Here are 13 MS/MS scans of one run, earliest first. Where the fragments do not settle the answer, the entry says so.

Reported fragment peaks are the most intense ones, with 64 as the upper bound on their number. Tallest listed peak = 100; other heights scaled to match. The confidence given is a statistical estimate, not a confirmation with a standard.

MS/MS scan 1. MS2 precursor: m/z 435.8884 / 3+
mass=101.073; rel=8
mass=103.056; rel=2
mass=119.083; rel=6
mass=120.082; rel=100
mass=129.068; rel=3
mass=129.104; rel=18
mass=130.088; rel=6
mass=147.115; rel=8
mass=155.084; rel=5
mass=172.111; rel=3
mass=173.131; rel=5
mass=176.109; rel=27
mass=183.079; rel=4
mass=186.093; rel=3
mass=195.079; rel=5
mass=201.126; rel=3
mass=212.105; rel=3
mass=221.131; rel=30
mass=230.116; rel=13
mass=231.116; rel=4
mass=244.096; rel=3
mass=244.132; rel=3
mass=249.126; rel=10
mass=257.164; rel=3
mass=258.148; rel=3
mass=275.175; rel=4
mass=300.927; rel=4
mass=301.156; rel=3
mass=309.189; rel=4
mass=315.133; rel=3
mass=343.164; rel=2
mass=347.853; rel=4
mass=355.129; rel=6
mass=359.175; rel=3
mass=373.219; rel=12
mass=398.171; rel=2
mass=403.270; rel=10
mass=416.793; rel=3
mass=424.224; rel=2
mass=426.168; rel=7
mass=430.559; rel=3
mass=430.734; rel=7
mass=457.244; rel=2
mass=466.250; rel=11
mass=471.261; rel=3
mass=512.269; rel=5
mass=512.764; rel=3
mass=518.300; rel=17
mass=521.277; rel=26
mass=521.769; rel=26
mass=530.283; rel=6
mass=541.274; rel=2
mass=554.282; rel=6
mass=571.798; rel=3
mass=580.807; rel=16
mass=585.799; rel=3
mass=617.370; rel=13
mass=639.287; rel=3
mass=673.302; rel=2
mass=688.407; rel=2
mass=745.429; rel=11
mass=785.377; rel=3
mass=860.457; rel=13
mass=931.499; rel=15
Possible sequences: unassigned

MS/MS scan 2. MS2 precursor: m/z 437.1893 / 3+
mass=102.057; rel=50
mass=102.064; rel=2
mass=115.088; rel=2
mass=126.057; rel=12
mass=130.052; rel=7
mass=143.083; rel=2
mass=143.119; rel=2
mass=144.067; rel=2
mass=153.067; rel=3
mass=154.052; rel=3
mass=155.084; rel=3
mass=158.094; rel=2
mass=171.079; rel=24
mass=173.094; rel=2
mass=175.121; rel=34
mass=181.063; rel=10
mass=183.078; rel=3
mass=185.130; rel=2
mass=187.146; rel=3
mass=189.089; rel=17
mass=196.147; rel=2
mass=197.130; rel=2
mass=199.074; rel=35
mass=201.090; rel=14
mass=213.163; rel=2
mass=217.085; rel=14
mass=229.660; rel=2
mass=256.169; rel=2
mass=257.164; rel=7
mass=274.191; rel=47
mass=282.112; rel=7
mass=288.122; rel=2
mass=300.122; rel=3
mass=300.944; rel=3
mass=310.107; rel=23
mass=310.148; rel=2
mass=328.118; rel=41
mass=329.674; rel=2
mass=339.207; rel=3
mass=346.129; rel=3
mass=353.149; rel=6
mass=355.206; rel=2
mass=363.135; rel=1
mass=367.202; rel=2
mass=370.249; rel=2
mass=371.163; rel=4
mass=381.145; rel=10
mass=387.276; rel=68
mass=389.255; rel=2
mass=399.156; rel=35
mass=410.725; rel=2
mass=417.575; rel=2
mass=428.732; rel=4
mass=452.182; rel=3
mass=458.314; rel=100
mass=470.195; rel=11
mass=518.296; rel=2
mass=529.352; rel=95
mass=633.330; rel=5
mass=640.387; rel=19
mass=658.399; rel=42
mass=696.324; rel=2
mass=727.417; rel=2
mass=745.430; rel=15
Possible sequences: unassigned

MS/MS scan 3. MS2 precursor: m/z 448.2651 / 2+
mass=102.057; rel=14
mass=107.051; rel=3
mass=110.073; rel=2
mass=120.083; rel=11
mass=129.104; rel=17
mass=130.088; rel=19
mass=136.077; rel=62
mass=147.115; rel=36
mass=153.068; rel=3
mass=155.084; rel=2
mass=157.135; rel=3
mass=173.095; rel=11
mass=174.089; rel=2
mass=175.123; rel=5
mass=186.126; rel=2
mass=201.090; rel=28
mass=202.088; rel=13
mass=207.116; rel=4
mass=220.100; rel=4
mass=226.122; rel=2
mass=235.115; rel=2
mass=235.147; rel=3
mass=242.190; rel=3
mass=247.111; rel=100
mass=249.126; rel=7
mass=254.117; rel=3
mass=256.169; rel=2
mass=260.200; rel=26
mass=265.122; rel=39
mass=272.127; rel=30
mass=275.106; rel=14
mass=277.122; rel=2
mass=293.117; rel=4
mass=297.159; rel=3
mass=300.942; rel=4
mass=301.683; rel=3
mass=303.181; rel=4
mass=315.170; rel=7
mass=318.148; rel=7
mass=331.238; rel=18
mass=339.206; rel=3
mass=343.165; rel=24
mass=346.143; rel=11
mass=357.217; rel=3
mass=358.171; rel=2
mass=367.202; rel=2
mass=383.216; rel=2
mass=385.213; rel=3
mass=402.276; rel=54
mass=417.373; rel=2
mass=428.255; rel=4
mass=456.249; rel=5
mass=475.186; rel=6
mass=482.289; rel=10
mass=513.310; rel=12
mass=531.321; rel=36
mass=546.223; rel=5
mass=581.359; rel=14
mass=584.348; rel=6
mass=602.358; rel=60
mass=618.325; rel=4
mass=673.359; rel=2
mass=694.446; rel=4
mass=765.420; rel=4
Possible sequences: {"NSIVGLHR": "moderate"}
Ion assignments: H immonium (110.073) | a2 (174.089) | y1 (175.123) | b3-18 (297.159) | b3 (315.170) | y4 (482.289) | y5 (581.359) | b6 (584.348) | y6 (694.446)

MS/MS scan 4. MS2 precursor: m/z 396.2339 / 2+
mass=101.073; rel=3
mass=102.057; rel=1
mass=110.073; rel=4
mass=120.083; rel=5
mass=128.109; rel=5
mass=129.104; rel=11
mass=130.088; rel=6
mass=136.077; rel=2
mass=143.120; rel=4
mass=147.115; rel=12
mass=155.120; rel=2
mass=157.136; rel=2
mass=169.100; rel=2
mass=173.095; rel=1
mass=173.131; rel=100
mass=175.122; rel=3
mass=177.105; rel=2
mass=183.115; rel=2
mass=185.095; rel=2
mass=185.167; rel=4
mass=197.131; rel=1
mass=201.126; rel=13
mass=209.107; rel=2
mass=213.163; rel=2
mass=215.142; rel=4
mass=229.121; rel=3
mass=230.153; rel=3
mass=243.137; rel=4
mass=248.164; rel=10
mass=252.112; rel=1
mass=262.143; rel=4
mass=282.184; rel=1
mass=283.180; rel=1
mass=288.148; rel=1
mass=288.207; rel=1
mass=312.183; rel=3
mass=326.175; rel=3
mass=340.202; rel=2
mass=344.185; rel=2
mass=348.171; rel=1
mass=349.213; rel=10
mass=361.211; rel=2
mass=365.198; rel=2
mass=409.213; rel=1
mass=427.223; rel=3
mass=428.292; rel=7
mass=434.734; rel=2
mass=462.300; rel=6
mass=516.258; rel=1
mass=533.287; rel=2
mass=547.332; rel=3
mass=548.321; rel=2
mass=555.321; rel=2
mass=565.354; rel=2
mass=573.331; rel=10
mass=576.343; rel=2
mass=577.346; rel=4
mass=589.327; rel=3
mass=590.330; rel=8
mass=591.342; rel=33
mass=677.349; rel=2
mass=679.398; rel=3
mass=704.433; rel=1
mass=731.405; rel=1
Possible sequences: {"SIELTTK": "very strong"}
Mass error: +12.1 ppm
Ion assignments: E immonium (102.057) | y1-18 (129.104) | y1-17 (130.088) | y1 (147.115) | a2 (173.131) | b2-18 (183.115) | int LT-18 (197.131) | b2 (201.126) | int LT (215.142) | y2-18 (230.153) | int IE (243.137) | y2 (248.164) | int ELT-18 (326.175) | int ELT (344.185) | y3 (349.213) | y4 (462.300) | y5-18 (573.331) | y5 (591.342) | y6 (704.433)

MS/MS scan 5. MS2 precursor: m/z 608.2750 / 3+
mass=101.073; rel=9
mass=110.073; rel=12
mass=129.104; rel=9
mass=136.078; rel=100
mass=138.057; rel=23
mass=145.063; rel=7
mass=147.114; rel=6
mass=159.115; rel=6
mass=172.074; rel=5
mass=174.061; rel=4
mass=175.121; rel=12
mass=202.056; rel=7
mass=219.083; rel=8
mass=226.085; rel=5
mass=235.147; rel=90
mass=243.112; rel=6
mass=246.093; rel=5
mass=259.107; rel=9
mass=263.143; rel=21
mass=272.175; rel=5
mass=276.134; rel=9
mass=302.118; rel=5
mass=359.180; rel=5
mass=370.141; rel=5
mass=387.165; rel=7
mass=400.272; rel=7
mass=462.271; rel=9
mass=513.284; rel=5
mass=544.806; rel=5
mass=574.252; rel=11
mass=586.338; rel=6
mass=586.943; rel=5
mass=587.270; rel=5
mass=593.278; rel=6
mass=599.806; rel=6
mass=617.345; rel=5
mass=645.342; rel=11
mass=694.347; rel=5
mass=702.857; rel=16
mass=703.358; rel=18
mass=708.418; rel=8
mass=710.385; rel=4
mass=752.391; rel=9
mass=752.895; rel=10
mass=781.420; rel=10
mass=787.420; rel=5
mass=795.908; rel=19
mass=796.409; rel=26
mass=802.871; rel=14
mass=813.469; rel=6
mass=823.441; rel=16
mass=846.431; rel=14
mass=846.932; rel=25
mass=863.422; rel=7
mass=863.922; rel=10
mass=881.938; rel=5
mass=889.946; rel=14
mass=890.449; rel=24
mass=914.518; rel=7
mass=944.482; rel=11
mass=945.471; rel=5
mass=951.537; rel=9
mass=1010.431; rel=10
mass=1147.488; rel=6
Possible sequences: {"AM(+15.99)MNIVHGSDSAMSAER": "strong"}
Mass error: +12.3 ppm
Ion assignments: H immonium (110.073) | y1 (175.121) | b2 (219.083) | y11^2+ (574.252) | p-64^3+ (586.943) | y5 (593.278) | y15^2+ (802.871) | y10 (1010.431) | y11 (1147.488)

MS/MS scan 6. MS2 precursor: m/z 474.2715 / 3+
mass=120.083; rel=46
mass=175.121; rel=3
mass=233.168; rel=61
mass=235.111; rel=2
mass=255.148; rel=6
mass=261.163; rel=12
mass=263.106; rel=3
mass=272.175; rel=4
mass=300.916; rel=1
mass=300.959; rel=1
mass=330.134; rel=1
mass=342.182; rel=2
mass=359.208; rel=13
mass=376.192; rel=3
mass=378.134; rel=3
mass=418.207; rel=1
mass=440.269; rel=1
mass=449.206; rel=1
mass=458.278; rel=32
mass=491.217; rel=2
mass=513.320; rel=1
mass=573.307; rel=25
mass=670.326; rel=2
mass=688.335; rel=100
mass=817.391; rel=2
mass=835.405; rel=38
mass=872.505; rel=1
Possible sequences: unassigned

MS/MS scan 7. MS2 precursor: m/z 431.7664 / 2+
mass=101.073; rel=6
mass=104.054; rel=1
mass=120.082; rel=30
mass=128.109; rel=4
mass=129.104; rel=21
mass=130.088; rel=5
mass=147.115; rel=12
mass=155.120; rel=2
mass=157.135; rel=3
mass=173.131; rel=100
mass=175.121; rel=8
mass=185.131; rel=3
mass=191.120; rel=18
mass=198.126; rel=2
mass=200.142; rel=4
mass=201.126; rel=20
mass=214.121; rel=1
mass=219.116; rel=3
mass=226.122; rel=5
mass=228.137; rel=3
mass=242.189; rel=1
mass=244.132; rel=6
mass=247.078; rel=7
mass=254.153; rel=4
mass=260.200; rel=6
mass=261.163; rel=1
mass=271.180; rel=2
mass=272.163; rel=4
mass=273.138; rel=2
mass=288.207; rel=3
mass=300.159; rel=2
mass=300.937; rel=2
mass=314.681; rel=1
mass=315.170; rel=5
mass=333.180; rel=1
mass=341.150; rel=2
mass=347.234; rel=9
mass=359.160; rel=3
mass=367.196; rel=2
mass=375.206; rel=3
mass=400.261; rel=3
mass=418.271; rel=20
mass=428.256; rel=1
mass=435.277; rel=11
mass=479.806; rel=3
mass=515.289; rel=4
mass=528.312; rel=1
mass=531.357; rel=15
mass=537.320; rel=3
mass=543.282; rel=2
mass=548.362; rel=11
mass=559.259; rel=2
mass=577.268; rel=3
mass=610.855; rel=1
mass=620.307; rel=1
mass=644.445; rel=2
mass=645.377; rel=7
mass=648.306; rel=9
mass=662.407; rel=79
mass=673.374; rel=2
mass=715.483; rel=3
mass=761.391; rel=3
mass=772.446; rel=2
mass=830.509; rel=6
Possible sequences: {"TVNLFLR": "moderate"}
Ion assignments: F immonium (120.082) | a2 (173.131) | y1 (175.121) | int NL-28 (200.142) | b2 (201.126) | int VN (214.121) | int NL (228.137) | int LF (261.163) | y2-17 (271.180) | y2 (288.207) | b3 (315.170) | int NLF (375.206) | a4 (400.261) | b4 (428.256) | y3 (435.277) | y4 (548.362) | y5-17 (645.377) | y5 (662.407)
Apparently also in the isolation window: AFDKDAIIASLK [z=3] - y1 (147.115) | b2 (219.116) | y2 (260.200) | y3 (347.234) | y4 (418.271) | y5 (531.357) | b5 (577.268) | y6 (644.445) | b6 (648.306) | y7 (715.483) | b7 (761.391) | y8 (830.509)

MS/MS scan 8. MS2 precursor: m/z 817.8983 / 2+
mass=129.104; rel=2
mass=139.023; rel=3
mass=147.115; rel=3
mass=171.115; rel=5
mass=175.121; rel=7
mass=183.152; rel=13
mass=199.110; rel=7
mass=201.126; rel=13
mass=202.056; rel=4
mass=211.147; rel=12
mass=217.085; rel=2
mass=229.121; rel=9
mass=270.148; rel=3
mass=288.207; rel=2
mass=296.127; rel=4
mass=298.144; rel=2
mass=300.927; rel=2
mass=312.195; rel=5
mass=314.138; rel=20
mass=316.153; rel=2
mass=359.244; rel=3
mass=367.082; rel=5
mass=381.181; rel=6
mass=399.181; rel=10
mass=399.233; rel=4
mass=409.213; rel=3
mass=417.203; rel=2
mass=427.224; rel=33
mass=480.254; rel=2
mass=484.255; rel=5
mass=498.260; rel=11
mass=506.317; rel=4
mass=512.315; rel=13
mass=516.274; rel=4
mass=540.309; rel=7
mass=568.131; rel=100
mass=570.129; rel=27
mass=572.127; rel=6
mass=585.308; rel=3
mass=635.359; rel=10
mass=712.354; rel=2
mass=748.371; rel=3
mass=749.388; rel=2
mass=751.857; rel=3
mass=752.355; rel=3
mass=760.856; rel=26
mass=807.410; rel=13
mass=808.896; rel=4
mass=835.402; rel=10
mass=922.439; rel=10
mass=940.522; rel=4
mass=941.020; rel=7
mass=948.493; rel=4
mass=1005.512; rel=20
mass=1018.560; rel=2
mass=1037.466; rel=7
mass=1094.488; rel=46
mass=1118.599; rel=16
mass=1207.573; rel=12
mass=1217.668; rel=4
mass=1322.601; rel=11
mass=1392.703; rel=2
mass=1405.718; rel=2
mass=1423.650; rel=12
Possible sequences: not identified

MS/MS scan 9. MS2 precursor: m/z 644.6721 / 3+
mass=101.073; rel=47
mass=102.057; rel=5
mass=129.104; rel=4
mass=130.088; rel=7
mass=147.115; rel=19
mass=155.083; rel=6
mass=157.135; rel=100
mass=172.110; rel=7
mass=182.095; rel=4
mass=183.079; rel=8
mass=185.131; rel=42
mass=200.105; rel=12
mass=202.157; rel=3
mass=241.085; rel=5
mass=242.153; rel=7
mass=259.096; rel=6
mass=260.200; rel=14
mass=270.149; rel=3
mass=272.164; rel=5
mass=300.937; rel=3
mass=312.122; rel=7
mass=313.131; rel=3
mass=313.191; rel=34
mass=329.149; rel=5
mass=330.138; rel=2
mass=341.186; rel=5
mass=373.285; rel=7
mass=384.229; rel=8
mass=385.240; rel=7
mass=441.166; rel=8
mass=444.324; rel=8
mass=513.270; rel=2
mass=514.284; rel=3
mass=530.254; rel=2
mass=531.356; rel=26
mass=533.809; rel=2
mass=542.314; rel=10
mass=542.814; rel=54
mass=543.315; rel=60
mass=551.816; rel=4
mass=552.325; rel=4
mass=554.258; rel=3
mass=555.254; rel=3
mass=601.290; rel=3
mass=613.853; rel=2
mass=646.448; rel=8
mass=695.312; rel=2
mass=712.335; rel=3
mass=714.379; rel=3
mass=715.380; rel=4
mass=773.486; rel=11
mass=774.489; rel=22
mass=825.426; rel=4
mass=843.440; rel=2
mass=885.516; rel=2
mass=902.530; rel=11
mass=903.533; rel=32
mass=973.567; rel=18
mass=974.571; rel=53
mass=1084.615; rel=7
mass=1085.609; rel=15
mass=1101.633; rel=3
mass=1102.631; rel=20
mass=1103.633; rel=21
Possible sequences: no peptide assigned

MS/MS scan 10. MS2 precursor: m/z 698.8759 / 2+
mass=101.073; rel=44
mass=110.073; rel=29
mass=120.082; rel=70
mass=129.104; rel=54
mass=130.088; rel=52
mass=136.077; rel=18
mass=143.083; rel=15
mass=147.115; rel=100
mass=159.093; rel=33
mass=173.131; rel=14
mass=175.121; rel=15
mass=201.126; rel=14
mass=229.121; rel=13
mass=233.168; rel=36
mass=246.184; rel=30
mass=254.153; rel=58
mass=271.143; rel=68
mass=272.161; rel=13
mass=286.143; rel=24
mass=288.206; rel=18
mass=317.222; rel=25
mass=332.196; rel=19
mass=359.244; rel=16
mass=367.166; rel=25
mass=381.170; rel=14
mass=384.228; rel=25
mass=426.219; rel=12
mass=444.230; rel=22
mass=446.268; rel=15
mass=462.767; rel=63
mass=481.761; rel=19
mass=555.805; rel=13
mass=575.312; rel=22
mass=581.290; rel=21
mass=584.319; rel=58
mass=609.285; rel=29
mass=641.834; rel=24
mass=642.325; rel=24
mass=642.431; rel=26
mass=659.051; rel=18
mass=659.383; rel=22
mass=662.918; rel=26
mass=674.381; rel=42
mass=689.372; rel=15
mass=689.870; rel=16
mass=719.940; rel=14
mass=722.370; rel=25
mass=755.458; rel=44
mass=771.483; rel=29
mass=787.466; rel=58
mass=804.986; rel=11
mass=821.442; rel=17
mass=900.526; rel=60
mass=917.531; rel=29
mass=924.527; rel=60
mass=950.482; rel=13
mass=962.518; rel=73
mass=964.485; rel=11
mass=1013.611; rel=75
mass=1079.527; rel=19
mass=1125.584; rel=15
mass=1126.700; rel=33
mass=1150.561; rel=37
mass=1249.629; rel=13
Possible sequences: {"GTIYPLLTMMEK": "weak"}
Ion assignments: y1-18 (129.104) | y1-17 (130.088) | Y immonium (136.077) | y1 (147.115) | b3-18 (254.153) | b3 (272.161) | y8^2+ (481.761) | p-18^2+ (689.870) | y8 (962.518) | y9 (1125.584)
Apparently also in the isolation window: AAQILEEGLLALR [z=2] - b2 (143.083) | y1 (175.121) | b3 (271.143) | y2 (288.206) | y3 (359.244) | b4 (384.228) | y7 (771.483) | y8 (900.526) | y9 (1013.611) | y10 (1126.700)

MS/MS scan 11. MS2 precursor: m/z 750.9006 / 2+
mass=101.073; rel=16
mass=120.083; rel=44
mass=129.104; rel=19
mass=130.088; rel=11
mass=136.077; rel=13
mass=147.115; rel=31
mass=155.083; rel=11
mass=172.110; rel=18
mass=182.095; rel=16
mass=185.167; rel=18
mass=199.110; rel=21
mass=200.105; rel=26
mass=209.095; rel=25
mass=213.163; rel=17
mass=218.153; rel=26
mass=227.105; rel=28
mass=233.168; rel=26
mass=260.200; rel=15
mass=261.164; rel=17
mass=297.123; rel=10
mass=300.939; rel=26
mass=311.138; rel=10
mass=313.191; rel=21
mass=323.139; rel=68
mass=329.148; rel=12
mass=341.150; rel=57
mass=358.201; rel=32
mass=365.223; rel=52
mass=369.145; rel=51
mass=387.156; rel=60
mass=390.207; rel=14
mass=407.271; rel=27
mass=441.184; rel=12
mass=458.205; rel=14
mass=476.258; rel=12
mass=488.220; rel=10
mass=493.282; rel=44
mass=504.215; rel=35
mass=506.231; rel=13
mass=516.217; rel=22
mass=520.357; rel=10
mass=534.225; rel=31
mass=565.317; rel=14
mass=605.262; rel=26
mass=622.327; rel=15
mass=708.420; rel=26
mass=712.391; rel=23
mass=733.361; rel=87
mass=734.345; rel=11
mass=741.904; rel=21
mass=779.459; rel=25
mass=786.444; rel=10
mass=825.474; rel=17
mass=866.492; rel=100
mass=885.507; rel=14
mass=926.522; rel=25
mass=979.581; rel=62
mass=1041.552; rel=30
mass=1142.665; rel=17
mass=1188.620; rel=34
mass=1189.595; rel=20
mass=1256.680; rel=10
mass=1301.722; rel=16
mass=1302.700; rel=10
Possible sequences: no reliable match

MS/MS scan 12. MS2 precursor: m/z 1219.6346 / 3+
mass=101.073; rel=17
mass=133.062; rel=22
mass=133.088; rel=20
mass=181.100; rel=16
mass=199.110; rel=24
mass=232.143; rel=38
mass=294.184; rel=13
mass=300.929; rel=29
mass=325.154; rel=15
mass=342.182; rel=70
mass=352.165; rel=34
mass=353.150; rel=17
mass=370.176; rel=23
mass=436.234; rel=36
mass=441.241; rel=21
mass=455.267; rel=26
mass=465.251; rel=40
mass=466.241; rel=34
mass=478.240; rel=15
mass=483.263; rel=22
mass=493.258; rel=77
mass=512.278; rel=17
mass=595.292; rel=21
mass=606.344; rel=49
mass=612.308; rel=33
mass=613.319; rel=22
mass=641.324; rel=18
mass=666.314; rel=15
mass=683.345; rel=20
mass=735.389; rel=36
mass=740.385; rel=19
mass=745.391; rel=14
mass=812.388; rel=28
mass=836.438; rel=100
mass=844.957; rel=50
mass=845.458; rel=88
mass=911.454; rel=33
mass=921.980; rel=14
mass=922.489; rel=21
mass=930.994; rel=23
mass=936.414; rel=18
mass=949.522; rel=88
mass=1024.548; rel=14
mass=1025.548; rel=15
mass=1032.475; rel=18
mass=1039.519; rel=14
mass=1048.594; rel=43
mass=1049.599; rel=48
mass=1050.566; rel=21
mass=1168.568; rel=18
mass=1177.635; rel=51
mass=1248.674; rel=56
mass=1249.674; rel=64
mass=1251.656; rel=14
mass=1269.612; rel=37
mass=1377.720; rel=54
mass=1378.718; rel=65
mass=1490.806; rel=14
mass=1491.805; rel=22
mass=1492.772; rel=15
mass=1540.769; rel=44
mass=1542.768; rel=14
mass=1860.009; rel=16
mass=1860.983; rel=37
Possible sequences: none found

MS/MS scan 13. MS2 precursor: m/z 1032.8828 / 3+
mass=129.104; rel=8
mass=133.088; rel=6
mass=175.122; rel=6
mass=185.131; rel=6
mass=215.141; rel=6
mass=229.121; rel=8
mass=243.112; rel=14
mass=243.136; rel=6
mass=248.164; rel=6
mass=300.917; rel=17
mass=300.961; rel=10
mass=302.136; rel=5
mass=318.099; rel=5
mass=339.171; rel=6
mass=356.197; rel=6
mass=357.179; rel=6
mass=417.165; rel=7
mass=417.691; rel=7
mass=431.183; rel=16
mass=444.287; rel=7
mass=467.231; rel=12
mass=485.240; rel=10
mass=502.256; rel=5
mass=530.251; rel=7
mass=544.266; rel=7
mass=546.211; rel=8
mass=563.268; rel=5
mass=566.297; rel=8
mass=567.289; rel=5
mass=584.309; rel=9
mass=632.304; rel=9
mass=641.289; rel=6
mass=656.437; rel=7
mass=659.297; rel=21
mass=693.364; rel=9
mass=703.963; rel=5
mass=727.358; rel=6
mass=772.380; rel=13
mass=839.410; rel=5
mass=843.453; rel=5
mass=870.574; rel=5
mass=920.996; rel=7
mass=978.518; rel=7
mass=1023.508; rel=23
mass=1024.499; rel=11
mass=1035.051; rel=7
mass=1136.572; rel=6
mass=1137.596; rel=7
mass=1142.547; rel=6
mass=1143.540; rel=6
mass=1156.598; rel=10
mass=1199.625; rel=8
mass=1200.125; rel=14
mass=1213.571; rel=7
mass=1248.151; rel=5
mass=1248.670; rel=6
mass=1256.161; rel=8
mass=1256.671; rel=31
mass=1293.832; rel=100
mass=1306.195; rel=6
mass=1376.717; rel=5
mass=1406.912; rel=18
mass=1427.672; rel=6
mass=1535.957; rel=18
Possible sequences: no confident match

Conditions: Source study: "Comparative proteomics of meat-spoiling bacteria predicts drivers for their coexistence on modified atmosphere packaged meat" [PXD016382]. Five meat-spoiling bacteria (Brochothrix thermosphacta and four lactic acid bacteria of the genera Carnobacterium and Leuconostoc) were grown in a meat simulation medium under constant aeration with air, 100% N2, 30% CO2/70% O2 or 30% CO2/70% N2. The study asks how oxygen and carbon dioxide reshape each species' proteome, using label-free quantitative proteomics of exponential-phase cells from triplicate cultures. Experimental condition: material: bacterial cells; medium: meat simulation medium; time: exponential growth phase. Digestion enzyme: trypsin. Instrument used: Q Exactive HF-X. Fragmentation used: HCD.